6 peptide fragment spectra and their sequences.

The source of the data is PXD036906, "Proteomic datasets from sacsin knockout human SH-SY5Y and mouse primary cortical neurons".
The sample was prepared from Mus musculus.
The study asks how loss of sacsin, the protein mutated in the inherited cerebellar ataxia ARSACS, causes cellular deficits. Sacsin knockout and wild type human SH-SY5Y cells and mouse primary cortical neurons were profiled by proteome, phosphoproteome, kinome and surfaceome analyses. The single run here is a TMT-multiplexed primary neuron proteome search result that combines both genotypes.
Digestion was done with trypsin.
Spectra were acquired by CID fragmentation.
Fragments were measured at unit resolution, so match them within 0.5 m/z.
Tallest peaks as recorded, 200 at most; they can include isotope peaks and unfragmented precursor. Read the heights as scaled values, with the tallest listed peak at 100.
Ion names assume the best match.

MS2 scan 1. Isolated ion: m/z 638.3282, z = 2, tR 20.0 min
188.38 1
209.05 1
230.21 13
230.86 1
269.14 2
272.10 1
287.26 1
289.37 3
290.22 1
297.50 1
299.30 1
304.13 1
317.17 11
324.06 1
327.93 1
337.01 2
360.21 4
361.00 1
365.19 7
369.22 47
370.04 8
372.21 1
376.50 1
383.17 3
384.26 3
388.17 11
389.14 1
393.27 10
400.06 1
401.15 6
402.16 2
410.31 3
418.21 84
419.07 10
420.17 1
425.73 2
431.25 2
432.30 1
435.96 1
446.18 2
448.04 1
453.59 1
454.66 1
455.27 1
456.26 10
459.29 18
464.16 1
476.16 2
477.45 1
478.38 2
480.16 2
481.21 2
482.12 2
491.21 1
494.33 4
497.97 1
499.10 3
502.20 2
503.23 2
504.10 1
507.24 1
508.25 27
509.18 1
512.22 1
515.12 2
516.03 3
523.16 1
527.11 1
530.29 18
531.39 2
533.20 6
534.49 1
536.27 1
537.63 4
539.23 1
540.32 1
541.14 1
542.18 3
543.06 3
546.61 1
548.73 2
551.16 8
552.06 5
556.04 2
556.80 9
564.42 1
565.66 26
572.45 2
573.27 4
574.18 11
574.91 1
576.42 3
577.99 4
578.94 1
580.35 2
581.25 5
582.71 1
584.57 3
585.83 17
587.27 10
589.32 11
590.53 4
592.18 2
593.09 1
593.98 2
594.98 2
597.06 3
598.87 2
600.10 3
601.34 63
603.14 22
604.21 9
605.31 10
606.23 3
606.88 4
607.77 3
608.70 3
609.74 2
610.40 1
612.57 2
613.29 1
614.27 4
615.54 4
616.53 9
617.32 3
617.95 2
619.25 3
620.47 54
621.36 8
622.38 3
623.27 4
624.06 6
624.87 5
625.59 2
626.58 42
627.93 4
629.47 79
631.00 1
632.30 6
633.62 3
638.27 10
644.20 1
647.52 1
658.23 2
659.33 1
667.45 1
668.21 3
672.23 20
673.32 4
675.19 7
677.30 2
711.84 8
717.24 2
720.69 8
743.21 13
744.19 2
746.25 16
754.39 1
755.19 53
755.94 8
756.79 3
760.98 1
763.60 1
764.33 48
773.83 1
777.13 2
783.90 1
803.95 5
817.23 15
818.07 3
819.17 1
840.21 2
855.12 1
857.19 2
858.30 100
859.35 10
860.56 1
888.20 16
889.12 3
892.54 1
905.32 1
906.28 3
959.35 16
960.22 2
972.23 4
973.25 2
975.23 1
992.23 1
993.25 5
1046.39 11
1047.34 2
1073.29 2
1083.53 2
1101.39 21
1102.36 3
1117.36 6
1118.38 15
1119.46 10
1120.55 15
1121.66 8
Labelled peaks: y3 +NER (418.21), y4 +D (533.20), y6 +AA (675.19), y7 +A (746.25), y8 +A (817.23), y9 +A (888.20), y10 +A (959.35), b1 +(tmt)-S (317.17), b2 +A (388.17), b3 +A (459.29), b4 +A (530.29), b5 +A (601.34), b6 +A (672.23), b7 +A (743.21), b8 +D (858.30), b9 +N (972.23), b10 +E (1101.39), a2 (360.21), parent-H2O++ (629.47), b2 M+1 (389.14), y3 M+1 (419.07), b4 M+1 (531.39), b6 M+1 (673.32), b7 M+1 (744.19), y8 M+1 (818.07), b8 M+1 (859.35), y9 M+1 (889.12), y10 M+1 (960.22), b9 M+1 (973.25), b10 M+1 (1102.36)
Interpretation: (tmt)-SAAAAAADNER
Estimated probability: 99%
Explained intensity: 40% | Bond coverage: 10 of 10 | Source protein: Disabled homolog 2-interacting protein (Dab2ip, Q3UHC7) | Measured neutral mass: 1274.642 Da

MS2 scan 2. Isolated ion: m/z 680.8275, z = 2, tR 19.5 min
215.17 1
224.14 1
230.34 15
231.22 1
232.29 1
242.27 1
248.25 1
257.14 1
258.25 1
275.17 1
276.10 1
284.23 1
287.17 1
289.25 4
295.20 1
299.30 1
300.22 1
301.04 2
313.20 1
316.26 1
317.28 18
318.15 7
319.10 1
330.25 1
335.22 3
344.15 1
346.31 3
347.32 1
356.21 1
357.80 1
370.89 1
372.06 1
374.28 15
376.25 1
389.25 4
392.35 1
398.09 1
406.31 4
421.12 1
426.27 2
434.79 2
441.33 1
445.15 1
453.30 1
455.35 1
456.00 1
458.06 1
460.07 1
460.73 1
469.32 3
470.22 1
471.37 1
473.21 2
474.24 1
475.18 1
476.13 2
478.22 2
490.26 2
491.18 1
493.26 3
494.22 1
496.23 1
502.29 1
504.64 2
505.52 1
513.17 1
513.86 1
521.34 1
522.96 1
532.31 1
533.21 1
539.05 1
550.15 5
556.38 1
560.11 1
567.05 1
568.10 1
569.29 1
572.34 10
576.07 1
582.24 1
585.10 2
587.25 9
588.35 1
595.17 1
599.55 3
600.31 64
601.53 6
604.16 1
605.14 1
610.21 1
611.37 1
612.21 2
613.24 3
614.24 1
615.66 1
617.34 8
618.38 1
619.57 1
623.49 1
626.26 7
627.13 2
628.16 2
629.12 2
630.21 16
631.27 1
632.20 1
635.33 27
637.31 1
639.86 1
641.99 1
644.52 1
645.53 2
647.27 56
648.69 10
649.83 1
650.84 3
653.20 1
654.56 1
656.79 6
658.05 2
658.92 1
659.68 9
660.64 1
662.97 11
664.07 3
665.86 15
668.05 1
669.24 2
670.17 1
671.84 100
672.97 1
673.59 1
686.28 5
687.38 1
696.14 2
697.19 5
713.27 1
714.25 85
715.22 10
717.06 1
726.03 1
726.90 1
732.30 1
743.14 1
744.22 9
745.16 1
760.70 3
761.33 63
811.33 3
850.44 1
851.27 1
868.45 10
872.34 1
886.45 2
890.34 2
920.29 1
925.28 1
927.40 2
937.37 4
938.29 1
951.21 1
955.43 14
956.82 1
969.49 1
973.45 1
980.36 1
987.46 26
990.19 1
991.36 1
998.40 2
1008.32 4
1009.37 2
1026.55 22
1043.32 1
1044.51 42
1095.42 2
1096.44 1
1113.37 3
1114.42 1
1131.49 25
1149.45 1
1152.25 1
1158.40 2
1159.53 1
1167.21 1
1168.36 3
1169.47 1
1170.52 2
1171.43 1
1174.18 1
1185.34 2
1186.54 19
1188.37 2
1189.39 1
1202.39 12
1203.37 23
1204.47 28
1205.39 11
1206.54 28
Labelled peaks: y2 +C(cam)R (335.22), y3 +A (406.31), y4 +S (493.26), y5 +G (550.15), y6 +P (647.27), y7 +N (761.33), y9 +PE (987.46), y10 +G (1044.51), b1 +(tmt)-S (317.28), b2 +G (374.28), b4 +PE (600.31), b5 +N (714.25), b6 +P (811.33), b7 +G (868.45), b8 +S (955.43), b9 +A (1026.55), b10 +C(cam) (1186.54), y3-NH3 (389.25), y4-NH3 (476.13), y6-NH3 (630.21), y7-NH3 (744.22), b8-H2O (937.37), a1 (289.25), a2 (346.31), a4 (572.34), parent-H2O++ (671.84), y4 M+1 (494.22), y6-NH3 M+1 (631.27), b5 M+1 (715.22), y7-NH3 M+1 (745.16), b8-H2O M+1 (938.29)
Interpretation: (tmt)-SGPENPGSAC(cam)R
Estimated probability: 99%
Explained intensity: 59% | Bond coverage: 9 of 10 | Source protein: Coagulation factor V (F5, O88783) | Measured neutral mass: 1359.640 Da

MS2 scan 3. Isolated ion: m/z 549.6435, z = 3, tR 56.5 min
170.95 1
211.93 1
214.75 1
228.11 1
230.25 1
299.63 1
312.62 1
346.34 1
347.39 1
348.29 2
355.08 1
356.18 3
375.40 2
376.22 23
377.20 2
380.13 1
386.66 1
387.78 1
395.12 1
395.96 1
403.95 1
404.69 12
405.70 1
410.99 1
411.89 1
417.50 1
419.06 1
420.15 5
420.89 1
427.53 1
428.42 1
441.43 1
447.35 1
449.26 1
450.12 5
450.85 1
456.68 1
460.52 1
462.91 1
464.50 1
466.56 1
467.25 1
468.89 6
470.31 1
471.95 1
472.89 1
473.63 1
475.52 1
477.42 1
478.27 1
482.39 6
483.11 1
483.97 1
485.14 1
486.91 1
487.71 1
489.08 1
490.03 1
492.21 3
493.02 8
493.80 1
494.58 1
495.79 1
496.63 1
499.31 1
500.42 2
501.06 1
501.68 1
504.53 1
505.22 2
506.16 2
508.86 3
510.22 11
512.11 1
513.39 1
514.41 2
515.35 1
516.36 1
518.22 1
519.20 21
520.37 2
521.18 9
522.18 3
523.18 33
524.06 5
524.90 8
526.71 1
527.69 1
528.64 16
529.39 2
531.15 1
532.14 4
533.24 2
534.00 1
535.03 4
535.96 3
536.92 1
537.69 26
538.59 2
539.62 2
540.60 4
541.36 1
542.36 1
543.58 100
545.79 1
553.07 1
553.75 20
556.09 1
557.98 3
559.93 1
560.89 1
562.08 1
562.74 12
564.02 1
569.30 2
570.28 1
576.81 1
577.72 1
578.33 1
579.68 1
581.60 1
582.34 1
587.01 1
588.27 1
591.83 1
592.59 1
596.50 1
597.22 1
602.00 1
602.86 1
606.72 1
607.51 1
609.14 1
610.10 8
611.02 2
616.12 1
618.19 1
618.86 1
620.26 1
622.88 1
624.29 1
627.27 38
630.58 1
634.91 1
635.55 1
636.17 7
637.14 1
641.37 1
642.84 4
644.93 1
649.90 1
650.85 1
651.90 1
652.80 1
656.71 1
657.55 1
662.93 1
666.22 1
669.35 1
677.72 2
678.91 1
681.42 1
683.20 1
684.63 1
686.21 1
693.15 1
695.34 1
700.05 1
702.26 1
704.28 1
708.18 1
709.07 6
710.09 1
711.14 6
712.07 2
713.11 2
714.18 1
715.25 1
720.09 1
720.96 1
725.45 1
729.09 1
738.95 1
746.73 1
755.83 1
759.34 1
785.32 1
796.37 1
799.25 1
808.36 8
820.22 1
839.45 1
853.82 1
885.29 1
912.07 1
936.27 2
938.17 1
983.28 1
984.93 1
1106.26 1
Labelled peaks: y1 +K(tmt) (376.22), y2 +F (523.18), y3 +S (610.10), y4 +T (711.14), y4++ (356.18), y5++ +Q (420.15), b5 (709.07), b6 +V (808.36), b6++ (404.69), b7 +Q (936.27), b7++ (468.89), b8++ +T (519.20), b9++ +S (562.74), b10++ +F (636.17), b8-H2O++ (510.22), b9-H2O++ (553.75), b10-H2O++ (627.27), y1 M+1 (377.20), y2 M+1 (524.06), y3 M+1 (611.02), b5 M+1 (710.09), y4 M+1 (712.07)
Interpretation: (tmt)-SASSFVQTSFK(tmt)
Estimated probability: 99%
Explained intensity: 42% | Bond coverage: 6 of 10 | Source protein: E3 SUMO-protein ligase RanBP2 (Ranbp2, Q9ERU9) | Measured neutral mass: 1645.909 Da

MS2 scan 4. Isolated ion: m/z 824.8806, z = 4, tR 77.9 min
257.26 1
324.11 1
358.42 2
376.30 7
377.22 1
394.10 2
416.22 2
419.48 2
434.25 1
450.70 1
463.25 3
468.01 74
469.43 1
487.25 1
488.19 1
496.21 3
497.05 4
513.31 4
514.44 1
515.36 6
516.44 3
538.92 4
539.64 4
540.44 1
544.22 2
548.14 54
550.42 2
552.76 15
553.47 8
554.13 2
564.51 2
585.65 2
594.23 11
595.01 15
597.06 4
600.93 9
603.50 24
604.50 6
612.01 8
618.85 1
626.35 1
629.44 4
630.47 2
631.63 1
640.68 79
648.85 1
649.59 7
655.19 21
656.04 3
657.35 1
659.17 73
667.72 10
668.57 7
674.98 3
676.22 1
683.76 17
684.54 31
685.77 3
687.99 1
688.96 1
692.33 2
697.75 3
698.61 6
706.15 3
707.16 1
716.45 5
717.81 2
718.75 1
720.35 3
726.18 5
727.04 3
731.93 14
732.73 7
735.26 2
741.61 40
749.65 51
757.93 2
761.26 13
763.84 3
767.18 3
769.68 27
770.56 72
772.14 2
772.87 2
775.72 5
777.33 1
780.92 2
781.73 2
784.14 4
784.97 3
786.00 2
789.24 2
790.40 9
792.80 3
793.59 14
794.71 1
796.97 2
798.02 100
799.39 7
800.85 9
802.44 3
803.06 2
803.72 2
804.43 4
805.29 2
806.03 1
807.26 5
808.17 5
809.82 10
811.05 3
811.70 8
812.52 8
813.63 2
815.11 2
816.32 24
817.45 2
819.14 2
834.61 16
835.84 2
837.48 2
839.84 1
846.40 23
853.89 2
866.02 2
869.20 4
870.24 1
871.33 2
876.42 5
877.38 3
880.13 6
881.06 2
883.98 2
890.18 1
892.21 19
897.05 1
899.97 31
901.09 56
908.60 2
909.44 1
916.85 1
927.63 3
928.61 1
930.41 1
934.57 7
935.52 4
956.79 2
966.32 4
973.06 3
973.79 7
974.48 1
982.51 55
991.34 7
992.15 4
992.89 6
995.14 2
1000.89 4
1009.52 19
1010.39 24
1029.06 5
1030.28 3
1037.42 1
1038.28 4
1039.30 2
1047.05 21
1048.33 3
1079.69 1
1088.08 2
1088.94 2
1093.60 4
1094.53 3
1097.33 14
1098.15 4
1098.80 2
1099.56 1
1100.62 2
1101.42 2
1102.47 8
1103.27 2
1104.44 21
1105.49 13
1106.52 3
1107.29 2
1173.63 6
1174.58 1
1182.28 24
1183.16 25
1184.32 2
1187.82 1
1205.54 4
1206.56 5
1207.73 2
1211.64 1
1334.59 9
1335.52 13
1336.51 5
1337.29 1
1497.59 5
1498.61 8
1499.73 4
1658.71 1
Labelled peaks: y1 +K(tmt) (376.30), y2 +H (513.31), y6 (934.57), y6++ (468.01), y7++ +C(cam) (548.14), y9++ +GQ (640.68), y10++ +S (683.76), y11++ +D (741.61), y14+++ +C(cam)TG (600.93), y15+++ +Y (655.19), y17++ +TE (1097.33), y17+++ (731.93), b2 +(tmt)-DA (416.22), b3 +V (515.36), b4 +N (629.44), b5 +S (716.45), b6 +C(cam) (876.42), b7 +D (991.34), b8 +I (1104.44), b8++ (552.76), b9 +T (1205.54), b9++ (603.50), b11 +EY (1497.59), b11++ (749.65), b16++ (1009.52), b19++ +GQC(cam) (1182.28), y18+++ or y12++ (769.68), b10 or y21++ (1334.59), y1 M+1 (377.22), y2 M+1 (514.44), b4 M+1 (630.47), b6 M+1 (877.38), y6 M+1 (935.52), b7 M+1 (992.15), b8 M+1 (1105.49)
Interpretation: (tmt)-DAVNSC(cam)DITEYC(cam)TGDSGQC(cam)PPNLHK(tmt)
Estimated probability: 99%
Explained intensity: 36% | Bond coverage: 17 of 24 | Source protein: Disintegrin and metalloproteinase domain-containing protein 23 (Adam23, Q9R1V7) | Measured neutral mass: 3295.493 Da

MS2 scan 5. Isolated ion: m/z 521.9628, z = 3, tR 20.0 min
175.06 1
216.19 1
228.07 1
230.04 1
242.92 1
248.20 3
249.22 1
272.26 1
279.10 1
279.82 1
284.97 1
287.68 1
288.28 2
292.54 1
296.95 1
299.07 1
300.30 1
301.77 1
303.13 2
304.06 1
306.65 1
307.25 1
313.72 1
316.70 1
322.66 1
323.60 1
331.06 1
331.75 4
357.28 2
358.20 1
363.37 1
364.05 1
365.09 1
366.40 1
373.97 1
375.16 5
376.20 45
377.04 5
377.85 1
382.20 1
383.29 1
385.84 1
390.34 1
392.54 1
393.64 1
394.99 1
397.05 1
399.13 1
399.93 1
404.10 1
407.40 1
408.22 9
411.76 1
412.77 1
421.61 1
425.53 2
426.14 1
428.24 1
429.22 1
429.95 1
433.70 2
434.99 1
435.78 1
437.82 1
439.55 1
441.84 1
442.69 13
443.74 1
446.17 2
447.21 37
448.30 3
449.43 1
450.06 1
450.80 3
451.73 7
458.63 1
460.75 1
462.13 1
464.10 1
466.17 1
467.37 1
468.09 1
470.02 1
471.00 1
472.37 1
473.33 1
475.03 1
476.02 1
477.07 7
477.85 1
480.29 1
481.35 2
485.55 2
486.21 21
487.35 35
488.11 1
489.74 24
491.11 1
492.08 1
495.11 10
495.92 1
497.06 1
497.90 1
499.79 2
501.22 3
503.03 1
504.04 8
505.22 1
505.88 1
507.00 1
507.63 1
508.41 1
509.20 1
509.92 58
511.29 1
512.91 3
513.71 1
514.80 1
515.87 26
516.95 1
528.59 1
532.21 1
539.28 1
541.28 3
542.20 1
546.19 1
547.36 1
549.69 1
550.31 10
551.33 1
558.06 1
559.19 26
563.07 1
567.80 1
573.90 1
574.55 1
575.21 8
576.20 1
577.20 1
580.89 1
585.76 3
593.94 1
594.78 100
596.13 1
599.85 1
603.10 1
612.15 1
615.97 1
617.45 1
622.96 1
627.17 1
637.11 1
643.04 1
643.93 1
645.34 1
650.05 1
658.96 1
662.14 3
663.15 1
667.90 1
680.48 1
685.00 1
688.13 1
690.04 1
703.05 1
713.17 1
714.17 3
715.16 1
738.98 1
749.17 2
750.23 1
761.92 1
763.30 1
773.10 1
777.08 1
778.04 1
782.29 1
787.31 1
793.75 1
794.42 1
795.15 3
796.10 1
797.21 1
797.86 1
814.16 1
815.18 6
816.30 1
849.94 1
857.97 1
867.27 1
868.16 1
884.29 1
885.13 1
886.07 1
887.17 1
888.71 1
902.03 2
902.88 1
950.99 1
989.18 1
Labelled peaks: y1 +K(tmt) (376.20), y2 +A (447.21), y3 +Q (575.21), y3++ (288.28), y4 +S (662.14), y4++ (331.75), y5++ +S (375.16), b5 (714.17), b6 +T (815.18), b6++ (408.22), b7++ +S (451.73), b8++ +S (495.11), b9++ +Q (559.19), b10++ +A (594.78), b7-H2O++ (442.69), b8-H2O++ (486.21), b9-H2O++ (550.31), b10-H2O++ (585.76), a3 (487.35), parent-H2O+++ (515.87), y1 M+1 (377.04), y2 M+1 (448.30), y3 M+1 (576.20), y4 M+1 (663.15), b5 M+1 (715.16), b6 M+1 (816.30)
Interpretation: (tmt)-TPSQATSSQAK(tmt)
Estimated probability: 99%
Explained intensity: 66% | Bond coverage: 6 of 10 | Source protein: Membrane-bound acylglycerophosphatidylinositol O-acyltransferase MBOAT7 (Mboat7, Q8CHK3) | Measured neutral mass: 1562.867 Da

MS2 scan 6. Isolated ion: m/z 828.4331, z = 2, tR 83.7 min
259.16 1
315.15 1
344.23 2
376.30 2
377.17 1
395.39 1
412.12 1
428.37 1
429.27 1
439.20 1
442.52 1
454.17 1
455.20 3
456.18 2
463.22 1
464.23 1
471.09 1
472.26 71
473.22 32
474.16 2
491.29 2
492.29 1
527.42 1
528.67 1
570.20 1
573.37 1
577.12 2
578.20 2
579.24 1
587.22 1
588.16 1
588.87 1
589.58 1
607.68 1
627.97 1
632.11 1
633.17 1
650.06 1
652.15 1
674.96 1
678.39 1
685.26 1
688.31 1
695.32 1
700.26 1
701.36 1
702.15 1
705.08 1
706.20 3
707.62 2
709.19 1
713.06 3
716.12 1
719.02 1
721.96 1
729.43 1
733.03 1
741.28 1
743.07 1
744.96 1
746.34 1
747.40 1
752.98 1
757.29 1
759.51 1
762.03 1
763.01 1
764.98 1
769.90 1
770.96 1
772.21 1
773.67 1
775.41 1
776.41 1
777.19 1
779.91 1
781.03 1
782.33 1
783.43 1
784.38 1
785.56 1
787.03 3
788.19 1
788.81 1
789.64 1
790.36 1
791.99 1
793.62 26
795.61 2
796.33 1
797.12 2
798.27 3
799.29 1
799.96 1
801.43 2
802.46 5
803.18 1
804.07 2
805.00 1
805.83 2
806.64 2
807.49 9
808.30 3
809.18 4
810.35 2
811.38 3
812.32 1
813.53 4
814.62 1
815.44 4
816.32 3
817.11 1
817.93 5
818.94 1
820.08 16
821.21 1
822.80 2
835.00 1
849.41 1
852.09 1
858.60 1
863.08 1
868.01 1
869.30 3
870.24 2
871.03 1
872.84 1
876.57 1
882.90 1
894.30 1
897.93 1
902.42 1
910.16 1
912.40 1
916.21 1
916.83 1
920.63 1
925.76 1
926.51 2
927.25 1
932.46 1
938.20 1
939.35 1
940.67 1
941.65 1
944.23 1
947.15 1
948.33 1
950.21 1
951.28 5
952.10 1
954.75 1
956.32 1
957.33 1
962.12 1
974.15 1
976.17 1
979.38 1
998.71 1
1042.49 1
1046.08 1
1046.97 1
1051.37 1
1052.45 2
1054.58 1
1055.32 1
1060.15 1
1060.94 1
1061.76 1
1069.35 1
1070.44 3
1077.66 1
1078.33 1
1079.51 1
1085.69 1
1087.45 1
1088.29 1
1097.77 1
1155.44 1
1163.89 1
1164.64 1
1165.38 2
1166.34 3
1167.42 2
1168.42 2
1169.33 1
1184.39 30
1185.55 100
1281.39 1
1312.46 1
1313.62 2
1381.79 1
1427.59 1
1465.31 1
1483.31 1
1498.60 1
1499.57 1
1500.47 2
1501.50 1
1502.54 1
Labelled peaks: y4 (472.26), b1 +(tmt)-N (344.23), b2 +F (491.29), b3 +S (578.20), b4 +Q (706.20), b5 +Y (869.30), b8 +SID (1184.39), y4-NH3 (455.20), b7-NH3 (1052.45), b8-H2O (1166.34), b2 M+1 (492.29), b3 M+1 (579.24), b5 M+1 (870.24)
Interpretation: (tmt)-NFSQYSIDPVTR
Estimated probability: 99%
Explained intensity: 25% | Bond coverage: 6 of 11 | Source protein: [F-actin]-monooxygenase MICAL3 (Mical3, Q8CJ19) | Measured neutral mass: 1654.852 Da